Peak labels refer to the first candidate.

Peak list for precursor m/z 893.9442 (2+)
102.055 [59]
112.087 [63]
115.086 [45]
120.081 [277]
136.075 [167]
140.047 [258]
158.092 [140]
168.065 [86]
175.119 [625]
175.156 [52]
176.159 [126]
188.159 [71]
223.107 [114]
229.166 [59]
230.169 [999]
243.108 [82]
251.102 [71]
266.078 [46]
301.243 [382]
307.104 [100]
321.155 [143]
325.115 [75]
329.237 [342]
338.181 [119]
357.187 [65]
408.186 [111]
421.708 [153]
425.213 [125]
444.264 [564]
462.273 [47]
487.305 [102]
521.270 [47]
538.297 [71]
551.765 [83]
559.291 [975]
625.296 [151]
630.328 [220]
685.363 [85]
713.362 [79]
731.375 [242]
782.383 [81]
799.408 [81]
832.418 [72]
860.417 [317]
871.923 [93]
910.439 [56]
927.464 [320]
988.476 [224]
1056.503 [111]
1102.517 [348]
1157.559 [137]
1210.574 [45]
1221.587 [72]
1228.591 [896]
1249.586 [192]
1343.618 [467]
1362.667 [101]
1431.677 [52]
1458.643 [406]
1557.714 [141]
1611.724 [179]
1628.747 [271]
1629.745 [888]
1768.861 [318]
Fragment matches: 175.119 is y1 +R; 338.181 is y2 +Y; 425.213 is y3 +S; 538.297 is y4 +L; 685.363 is y5 +F; 799.408 is y6 +N; 927.464 is y7 +Q; 1056.503 is y8 +E; 1157.559 is y9 +T; 1228.591 is y10 +A; 1343.618 is y11 +D; 1458.643 is y12 +D; 329.237 is b1 +[TMT6plex]-V; 444.264 is b2 +D; 559.291 is b3 +D; 630.328 is b4 +A; 731.375 is b5 +T; 860.417 is b6 +E; 988.476 is b7 +Q; 1102.517 is b8 +N; 1249.586 is b9 +F; 1362.667 is b10 +L; 158.092 is y1-NH3; 321.155 is y2-NH3; 408.186 is y3-NH3; 521.270 is y4-NH3; 782.383 is y6-NH3; 910.439 is y7-NH3; 1210.574 is y10-H2O; 713.362 is b5-H2O; 301.243 is a1; 832.418 is a6; 1221.587 is a9; 223.107 is int. SY-CO; 243.108 is int. QN; 251.102 is int. SY; 102.055 is imm E; 112.087 is imm R-NH3; 120.081 is imm F; 136.075 is imm Y; 230.169 is tag ion
Proposed sequence: [TMT6plex]-VDDATEQNFLSYR
Est. probability: 99%
Mods: a TMT 6/10/11-plex tag on the N-terminus | Calculated monoisotopic mass: 1785.8736 Da | Error: +0.1 ppm | Matched intensity: 74% | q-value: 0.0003 | Protein: Macrophage mannose receptor 1-like (NEMVEDRAFT_v1g196785, A7RGD7) | Taxon: Nematostella vectensis | Precursor neutral mass: 1785.874 Da

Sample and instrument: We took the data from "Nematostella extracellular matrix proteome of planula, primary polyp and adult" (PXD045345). The sample originates from Nematostella vectensis. The sample: material: decellularized mesoglea (extracellular matrix). Proteolysis: trypsin. The peptides were measured on Q Exactive.